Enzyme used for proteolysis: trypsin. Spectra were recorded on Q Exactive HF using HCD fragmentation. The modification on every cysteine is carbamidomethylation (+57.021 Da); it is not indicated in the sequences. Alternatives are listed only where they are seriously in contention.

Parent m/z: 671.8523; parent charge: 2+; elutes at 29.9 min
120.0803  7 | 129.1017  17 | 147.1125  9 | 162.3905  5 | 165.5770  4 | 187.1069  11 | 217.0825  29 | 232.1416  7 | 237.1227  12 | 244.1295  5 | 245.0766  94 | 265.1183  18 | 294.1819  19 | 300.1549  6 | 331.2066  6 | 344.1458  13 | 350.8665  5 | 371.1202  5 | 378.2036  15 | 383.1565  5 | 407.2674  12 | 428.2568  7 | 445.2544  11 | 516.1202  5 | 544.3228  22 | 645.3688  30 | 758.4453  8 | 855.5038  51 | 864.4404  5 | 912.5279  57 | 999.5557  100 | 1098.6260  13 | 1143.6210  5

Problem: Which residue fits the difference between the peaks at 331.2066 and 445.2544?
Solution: They sit 114.0478 apart, and that matches asparagine (N) (residue mass 114.0429).

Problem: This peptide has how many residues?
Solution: 13 amino acid residues.

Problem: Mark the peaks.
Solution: y2 +GR 232.1416; y3 +V 331.2066; y4 +N 445.2544; y5 +V 544.3228; y6 +T 645.3688; y7 +L 758.4453; y8 +P 855.5038; y8^2 428.2568; y9 +G 912.5279; y10 +S 999.5557; y11 +V 1098.6260; b2 +DE 245.0766; b3 +V 344.1458; a2 217.0825; int. VS 187.1069; int. VSG 244.1295

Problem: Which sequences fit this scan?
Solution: DEVSGPLTVNVGR
Confidence: 99%
Also possible: none in contention

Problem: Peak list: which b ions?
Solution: b2 and b3.

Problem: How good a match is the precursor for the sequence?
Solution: That is an error of +0.9 ppm, since the calculated m/z is 671.8517.

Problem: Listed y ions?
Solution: y2, y3, y4, y5, y6, y7, y8, y9, y10 and y11.